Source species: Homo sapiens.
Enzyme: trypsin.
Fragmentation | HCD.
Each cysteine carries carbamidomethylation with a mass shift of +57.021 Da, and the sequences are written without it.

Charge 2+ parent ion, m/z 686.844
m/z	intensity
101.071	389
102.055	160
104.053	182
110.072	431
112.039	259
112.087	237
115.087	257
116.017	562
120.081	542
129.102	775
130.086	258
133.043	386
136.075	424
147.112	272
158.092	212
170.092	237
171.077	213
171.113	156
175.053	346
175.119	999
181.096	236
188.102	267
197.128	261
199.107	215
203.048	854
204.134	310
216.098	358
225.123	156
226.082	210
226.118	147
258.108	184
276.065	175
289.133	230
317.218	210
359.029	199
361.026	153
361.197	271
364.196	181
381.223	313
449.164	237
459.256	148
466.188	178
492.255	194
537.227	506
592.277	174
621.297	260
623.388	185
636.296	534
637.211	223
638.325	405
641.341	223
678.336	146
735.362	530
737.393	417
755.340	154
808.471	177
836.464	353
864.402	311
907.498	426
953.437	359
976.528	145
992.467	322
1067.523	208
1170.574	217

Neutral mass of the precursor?
Subtract 1.00728 from the m/z and multiply the result by 2: 1371.673 Da.

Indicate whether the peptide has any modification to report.
Yes, it carries cyclisation to pyroglutamate on the N-terminus.

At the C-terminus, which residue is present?
Arginine, i.e. R.

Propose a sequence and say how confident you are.
1. [Gln->pyro-Glu]-QLRQEVVACMR: almost certain

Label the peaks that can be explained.
y1 at 175.119; y3 at 466.188; y4 at 537.227; y5 at 636.296; y6 at 735.362; y7 at 864.402; y8 at 992.467; b1 at 112.039; b2 at 225.123; b3 at 381.223; b5 at 638.325; b6 at 737.393; b7 at 836.464; b8 at 907.498; b9 at 1067.523; y1-NH3 at 158.092; y2-NH3 at 289.133; y3-NH3 at 449.164; b3-NH3 at 364.196; b4-NH3 at 492.255; b5-NH3 at 621.297; a2 at 197.128; a7 at 808.471; precursor-NH3++ at 678.336; int VA at 171.113; int QE at 258.108; imm(Q) at 101.071; imm(E) at 102.055; imm(M) at 104.053; imm(R-NH3) at 112.087; imm(C(cam)) at 133.043

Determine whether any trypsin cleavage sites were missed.
Number missed: 1, directly after R3.

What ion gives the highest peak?
That's y1 at m/z 175.119, in other words the last residue (R), charge 1+.